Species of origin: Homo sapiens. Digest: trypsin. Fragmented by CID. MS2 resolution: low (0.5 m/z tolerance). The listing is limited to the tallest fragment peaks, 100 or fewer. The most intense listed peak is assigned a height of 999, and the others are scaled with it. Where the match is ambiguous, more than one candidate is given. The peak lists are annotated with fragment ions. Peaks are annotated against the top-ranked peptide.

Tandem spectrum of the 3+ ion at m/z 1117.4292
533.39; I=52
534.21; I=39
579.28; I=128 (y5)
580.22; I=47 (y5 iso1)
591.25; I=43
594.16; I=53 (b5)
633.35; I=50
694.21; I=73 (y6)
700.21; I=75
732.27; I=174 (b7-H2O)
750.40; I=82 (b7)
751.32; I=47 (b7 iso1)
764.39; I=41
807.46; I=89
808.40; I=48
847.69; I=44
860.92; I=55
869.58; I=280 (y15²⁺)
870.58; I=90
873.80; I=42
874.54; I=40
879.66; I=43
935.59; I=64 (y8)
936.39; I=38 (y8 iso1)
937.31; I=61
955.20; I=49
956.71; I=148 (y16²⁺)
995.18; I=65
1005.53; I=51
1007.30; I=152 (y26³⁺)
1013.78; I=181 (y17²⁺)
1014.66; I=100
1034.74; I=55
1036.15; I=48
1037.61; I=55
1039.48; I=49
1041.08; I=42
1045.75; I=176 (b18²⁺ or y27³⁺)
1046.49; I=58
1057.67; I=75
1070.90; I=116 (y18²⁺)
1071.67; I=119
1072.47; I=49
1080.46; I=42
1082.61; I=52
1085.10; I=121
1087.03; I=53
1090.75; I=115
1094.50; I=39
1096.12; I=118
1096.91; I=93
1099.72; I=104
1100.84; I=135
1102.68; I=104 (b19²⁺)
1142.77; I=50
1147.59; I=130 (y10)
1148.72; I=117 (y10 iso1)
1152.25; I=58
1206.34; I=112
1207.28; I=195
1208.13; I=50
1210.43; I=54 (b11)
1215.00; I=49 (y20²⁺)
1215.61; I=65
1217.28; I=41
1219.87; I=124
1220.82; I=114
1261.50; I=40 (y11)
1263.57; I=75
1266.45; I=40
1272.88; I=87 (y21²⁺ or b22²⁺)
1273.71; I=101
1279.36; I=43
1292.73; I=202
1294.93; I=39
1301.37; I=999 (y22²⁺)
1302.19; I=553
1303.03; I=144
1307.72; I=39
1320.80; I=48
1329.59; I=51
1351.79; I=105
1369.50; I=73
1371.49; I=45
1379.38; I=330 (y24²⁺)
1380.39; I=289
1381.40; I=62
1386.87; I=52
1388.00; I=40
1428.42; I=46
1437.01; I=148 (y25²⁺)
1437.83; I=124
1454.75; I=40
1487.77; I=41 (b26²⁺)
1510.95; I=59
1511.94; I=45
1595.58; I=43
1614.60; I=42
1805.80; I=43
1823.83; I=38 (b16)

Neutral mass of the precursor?
First m/z − 1.00728, then × 3: 3349.266 Da.

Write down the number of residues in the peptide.
29 residues.

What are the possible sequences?
DTDM[+15.9949]DGVGDQC[+57.0215]DNC[+71.0371]PLEHNPDQLDSDSDR
Assignment confidence: strong, 90%
Alternatives: -

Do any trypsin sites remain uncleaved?
The peptide contains none.

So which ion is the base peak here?
Peak at m/z 1301.37, assigned y22²⁺: the last 22 residues (GDQCDNCPLEHNPDQLDSDSDR), charge 2+.